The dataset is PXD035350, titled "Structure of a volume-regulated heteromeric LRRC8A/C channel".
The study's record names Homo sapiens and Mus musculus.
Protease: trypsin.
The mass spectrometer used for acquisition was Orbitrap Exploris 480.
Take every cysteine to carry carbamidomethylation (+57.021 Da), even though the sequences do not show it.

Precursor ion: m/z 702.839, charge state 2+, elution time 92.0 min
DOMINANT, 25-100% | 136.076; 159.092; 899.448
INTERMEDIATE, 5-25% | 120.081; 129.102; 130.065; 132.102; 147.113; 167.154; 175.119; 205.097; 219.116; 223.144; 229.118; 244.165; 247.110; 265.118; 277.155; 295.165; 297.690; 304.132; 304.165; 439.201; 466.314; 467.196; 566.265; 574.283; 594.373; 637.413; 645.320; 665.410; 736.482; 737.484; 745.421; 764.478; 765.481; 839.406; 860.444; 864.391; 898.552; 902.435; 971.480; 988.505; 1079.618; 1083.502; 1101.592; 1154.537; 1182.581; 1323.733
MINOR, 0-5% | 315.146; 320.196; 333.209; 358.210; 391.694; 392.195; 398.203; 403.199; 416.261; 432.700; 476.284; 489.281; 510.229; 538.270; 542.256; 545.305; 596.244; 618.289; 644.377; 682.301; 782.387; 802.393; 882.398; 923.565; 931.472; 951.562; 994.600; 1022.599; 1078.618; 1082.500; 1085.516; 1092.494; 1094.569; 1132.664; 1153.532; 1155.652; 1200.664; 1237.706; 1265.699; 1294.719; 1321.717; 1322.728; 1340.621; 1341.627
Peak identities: 132.102 (y1+) | 136.076 (Imm-Y) | 219.116 (a2+) | 247.110 (b2+) | 277.155 (y2-H2O+) | 295.165 (y2+) | 304.132 (b3+) | 403.199 (b4-CH4SO+) | 439.201 (a4+) | 467.196 (b4+) | 538.270 (a5+) | 566.265 (b5+) | 839.406 (y8+) | 864.391 (b9-H2O+) | 882.398 (b9+) | 1092.494 (b11-H2O+)
Candidates, best first:
1. M[+15.9949]VGYVSAGTVEYL	90%
Molecular formula: C63H97N13O21S
Calculated monoisotopic mass: 1403.6643 Da
Explained intensity: 28%
Bond coverage: 7 of 12
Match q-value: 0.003
Order not shown by the fragments: M1-V2, S6-T9, V10-E11